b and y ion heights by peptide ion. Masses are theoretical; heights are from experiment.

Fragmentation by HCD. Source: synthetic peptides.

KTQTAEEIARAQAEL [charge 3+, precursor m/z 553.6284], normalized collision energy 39
132.102 = 100 "y1"
664.352 = 33 "b12^2"
788.378 = 21 "b7"
758.416 = 19 "y7"
659.336 = 17 "b6"
699.870 = 13 "b13^2"
600.323 = 12 "b11^2"
530.293 = 12 "b5"
564.804 = 11 "b10^2"
230.150 = 11 "b2"
459.256 = 9 "b4"
358.208 = 9 "b3"
687.378 = 7 "y6"
871.500 = 7 "y8"
565.296 = 6 "y10^2"
600.815 = 6 "y11^2"
764.392 = 4 "b14^2"
1000.542 = 4 "y9"
972.500 = 4 "b9"
901.463 = 3 "b8"
261.145 = 2 "y2"
1200.622 = 2 "y11"
451.235 = 2 "b8^2"
265.650 = 2 "b5^2"
394.693 = 1 "b7^2"
330.172 = 1 "b6^2"
332.182 = 1 "y3"

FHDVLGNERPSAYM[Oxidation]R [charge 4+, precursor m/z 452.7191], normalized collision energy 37
400.162 = 100 "b3"
285.135 = 60 "b2"
499.230 = 37 "b4"
175.119 = 21 "y1"
598.777 = 19 "y10^2"
570.267 = 8 "y9^2"
485.218 = 8 "y3"
513.245 = 6 "y8^2"
448.724 = 6 "y7^2"
740.340 = 5 "y6"
322.147 = 5 "y5^2"
322.154 = 5 "y2"
370.673 = 3 "y6^2"
556.255 = 3 "y4"
643.287 = 2 "y5"
655.320 = 2 "y11^2"
200.584 = 2 "b3^2"
669.336 = 2 "b6"
243.112 = 2 "y3^2"

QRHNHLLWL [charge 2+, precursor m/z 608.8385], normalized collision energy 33
393.710 = 100 "b6^2"
337.168 = 90 "b5^2"
450.252 = 49 "b7^2"
899.496 = 40 "b7"
673.328 = 39 "b5"
786.412 = 29 "b6"
318.181 = 29 "y2"
536.269 = 12 "b4"
132.102 = 6 "y1"

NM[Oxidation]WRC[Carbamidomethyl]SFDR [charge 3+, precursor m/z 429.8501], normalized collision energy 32
513.732 = 100 "y7^2"
175.119 = 73 "y1"
420.693 = 72 "y6^2"
437.214 = 32 "y3"
290.146 = 25 "y2"
524.246 = 24 "y4"
684.277 = 24 "y5"
587.250 = 11 "y8^2"
262.086 = 9 "b2"
219.111 = 3 "y3^2"
342.642 = 3 "y5^2"
604.266 = 2 "b4"
262.627 = 1 "y4^2"
764.297 = 1 "b5"
302.637 = 1 "b4^2"

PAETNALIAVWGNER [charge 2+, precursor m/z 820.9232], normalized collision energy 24
831.411 = 100 "y7"
944.495 = 67 "y8"
661.305 = 52 "y5"
1057.579 = 49 "y9"
760.374 = 35 "y6"
810.436 = 26 "b8"
475.226 = 24 "y4"
584.267 = 23 "b6"
1128.616 = 23 "y10"
697.352 = 22 "b7"
298.140 = 21 "b3"
881.473 = 19 "b9"
1242.659 = 19 "y11"
980.541 = 18 "b10"
1343.707 = 17 "y12"
175.119 = 14 "y1"
169.097 = 13 "b2"
513.230 = 13 "b5"
399.187 = 11 "b4"
1166.620 = 10 "b11"
1472.749 = 9 "y13"

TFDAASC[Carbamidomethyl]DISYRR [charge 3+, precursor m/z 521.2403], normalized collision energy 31
657.299 = 100 "y11^2"
599.785 = 37 "y10^2"
564.267 = 15 "y9^2"
730.833 = 10 "y12^2"
528.748 = 8 "y8^2"
347.703 = 7 "y5^2"
249.123 = 7 "b2"
175.119 = 6 "y1"
364.150 = 5 "b3"
694.399 = 3 "y5"
485.232 = 2 "y7^2"
405.217 = 1 "y6^2"
581.315 = 1 "y4"

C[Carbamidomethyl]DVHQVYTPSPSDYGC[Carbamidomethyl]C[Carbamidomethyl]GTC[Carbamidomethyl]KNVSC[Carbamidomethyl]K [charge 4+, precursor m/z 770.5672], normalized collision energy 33
739.319 = 100 "b6"
640.251 = 81 "b5"
946.873 = 79 "y16^2"
394.175 = 49 "y3"
607.287 = 42 "y5"
902.379 = 39 "y23^3"
902.383 = 39 "b7"
631.585 = 36 "y16^3"
307.143 = 34 "y2"
512.192 = 27 "b4"
797.317 = 25 "y13^2"
1053.482 = 25 "y9"
1038.916 = 25 "y18^2"
320.629 = 24 "b5^2"
147.113 = 23 "y1"
1430.564 = 22 "y12"
1003.430 = 21 "b8"
1213.512 = 20 "y10"
715.786 = 19 "y12^2"
990.389 = 16 "y17^2"
735.382 = 15 "y6"
276.065 = 14 "b2"
854.831 = 14 "y14^2"

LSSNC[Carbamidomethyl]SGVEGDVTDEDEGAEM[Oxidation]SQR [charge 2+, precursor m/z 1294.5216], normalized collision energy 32
1383.533 = 100 "y12"
794.346 = 73 "y7"
923.389 = 70 "y8"
1654.650 = 57 "y15"
1038.416 = 56 "y9"
1282.485 = 50 "y11"
1167.458 = 48 "y10"
537.245 = 44 "y4"
390.210 = 43 "y3"
1482.601 = 38 "y13"
666.288 = 37 "y5"
805.351 = 31 "b8"
1783.692 = 31 "y16"
562.229 = 29 "b5"
402.198 = 23 "b4"
175.119 = 22 "y1"
737.325 = 12 "y6"
201.123 = 12 "b2"
1597.628 = 12 "y14"
303.178 = 12 "y2"
934.393 = 11 "b9"
692.270 = 11 "y12^2"

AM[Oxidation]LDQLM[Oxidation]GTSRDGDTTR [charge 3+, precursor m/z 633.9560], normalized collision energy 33
841.394 = 100 "y15^2"
784.852 = 69 "y14^2"
219.080 = 63 "b2"
727.339 = 44 "y13^2"
377.214 = 44 "y3"
606.767 = 30 "y11^2"
549.263 = 28 "y5"
175.119 = 25 "y1"
663.309 = 23 "y12^2"
533.250 = 23 "y10^2"
664.290 = 12 "y6"
332.164 = 9 "b3"
454.215 = 6 "y8^2"
504.739 = 3 "y9^2"
688.333 = 2 "b6"
276.167 = 2 "y2"

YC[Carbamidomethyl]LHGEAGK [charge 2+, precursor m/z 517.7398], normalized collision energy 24
711.378 = 100 "y7"
598.294 = 72 "y6"
324.101 = 62 "b2"
436.208 = 54 "y8^2"
461.235 = 44 "y5"
275.171 = 25 "y3"
760.308 = 21 "b6"
574.244 = 19 "b4"
147.113 = 17 "y1"
871.409 = 16 "y8"
831.345 = 15 "b7"
888.367 = 15 "b8"
437.185 = 14 "b3"
204.134 = 11 "y2"
356.193 = 9 "y7^2"
631.266 = 5 "b5"
404.214 = 4 "y4"

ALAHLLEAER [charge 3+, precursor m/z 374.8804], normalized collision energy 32
730.409 = 100 "y6"
617.325 = 87 "y5"
375.199 = 46 "y3"
504.241 = 40 "y4"
434.238 = 37 "y7^2"
175.119 = 37 "y1"
185.128 = 10 "b2"
393.224 = 9 "b4"
304.162 = 9 "y2"
469.756 = 8 "y8^2"
506.309 = 6 "b5"
867.468 = 6 "y7"
526.298 = 2 "y9^2"
938.505 = 1 "y8"
188.103 = 1 "y3^2"
197.116 = 1 "b4^2"
256.166 = 1 "b3"

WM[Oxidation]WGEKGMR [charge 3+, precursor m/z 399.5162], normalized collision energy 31
363.181 = 100 "y3"
677.340 = 52 "y6"
175.119 = 28 "y1"
491.276 = 25 "y4"
505.731 = 10 "y8^2"
339.174 = 10 "y6^2"
432.213 = 8 "y7^2"
620.318 = 7 "y5"
863.419 = 6 "y7"
306.159 = 5 "y2"
334.122 = 5 "b2"
246.142 = 4 "y4^2"